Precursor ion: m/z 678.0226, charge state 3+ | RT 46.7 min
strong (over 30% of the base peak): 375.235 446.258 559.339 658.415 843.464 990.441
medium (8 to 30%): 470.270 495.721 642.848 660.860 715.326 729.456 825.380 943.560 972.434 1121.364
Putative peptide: DLGGTSTTQEVVDAVIAKLD - fairly confident
PTMs: none
Molecular formula: C86H146N22O34
Calculated monoisotopic mass: 2031.0372 Da
Matched intensity: 56%
Bond coverage: 6 of 19
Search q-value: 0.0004
Species: Arabidopsis thaliana
Peak identities: {"990.441": "b10", "559.339": "y5", "446.258": "y4", "658.415": "y6", "729.456": "y7", "972.434": "b10-H2O", "715.326": "b8-H2O", "943.560": "y9"}

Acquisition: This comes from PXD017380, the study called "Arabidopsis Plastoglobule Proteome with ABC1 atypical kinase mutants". Organism: Arabidopsis thaliana. The proteins had been digested by trypsin. The instrument used was Q Exactive.